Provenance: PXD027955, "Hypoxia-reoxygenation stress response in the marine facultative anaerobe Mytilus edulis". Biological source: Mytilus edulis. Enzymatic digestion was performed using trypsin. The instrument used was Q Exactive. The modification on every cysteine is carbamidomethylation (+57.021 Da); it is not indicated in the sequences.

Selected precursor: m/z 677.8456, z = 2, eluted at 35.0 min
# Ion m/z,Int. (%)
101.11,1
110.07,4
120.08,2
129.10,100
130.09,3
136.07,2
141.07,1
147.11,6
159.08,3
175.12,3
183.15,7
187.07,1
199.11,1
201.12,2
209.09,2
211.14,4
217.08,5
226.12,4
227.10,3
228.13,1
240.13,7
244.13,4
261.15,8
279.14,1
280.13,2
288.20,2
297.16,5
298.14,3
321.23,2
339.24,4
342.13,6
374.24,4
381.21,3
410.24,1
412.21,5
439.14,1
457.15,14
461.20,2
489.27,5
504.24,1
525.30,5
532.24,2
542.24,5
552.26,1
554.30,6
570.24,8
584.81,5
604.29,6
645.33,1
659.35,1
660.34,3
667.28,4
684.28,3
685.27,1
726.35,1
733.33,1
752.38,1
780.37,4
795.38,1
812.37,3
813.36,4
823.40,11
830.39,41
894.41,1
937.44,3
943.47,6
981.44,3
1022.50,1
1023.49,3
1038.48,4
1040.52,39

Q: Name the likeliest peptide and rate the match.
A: {"GEKPLPEDDINK": "99%"}

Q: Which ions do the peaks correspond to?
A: 101.11 immonium K, 129.10 y1-H2O, 130.09 y1-NH3, 147.11 y1, 159.08 a2, 187.07 b2, 244.13 y2-NH3, 261.15 y2, 297.16 b3-H2O, 298.14 b3-NH3, 339.24 int KPL, 342.13 int PED, 374.24 y3, 457.15 int PEDD, 489.27 y4, 525.30 b5, 552.26 int PLPED, 570.24 int PEDDI, 584.81 y10++, 604.29 y5, 684.28 int PEDDIN, 733.33 y6, 812.37 y7-H2O, 813.36 y7-NH3, 830.39 y7, 943.47 y8, 981.44 b9, 1023.49 y9-NH3, 1040.52 y9

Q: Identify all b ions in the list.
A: b2, b5 and b9.

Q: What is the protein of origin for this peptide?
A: Eukaryotic translation initiation factor 3 subunit H (MEDL_46888, A0A8S3TZM4), residues 267 to 278.